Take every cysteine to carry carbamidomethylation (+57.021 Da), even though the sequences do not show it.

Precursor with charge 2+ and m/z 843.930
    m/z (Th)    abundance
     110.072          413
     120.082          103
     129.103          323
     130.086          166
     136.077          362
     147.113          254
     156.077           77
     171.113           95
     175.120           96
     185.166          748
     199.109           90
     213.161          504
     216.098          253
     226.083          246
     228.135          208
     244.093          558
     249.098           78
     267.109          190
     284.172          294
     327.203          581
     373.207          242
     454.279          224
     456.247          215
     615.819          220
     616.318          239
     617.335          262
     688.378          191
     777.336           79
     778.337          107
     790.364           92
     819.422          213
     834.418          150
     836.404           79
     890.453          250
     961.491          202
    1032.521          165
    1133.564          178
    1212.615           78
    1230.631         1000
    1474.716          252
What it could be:
* VINEPTAAAMAYGLHK via the M+1 peak	leaning, 80%
* VIN[Deamidated]EPTAAAMAYGLHK	doubtful, 10%
Taxon: Homo sapiens
Observed mass: 1685.845 Da (M+1 peak)
Ion assignments (best match):
* 147.113 = y1 +K
* 284.172 = y2 +H
* 454.279 = y4 +GL
* 617.335 = y5 +Y
* 688.378 = y6 +A
* 819.422 = y7 +M
* 890.453 = y8 +A
* 961.491 = y9 +A
* 1032.521 = y10 +A
* 1133.564 = y11 +T
* 1230.631 = y12 +P
* 615.819 = y12++
* 213.161 = b2 +VI
* 327.203 = b3 +N
* 456.247 = b4 +E
* 129.103 = y1-H2O
* 130.086 = y1-NH3
* 1212.615 = y12-H2O
* 185.166 = a2
* 171.113 = int(GL)
* 199.109 = int(PT)
* 216.098 = int(NE-CO)
* 226.083 = int(NE-H2O)
* 228.135 = int(IN)
* 244.093 = int(NE)
* 110.072 = imm H
* 136.077 = imm Y
* 616.318 = y12++ 13C

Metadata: Sampled organism(s): Homo sapiens. Sample details: material: cells; extract: HLA class I bound peptides (immunoprecipitation); fraction: SCX fraction 2. The fragments were produced by HCD.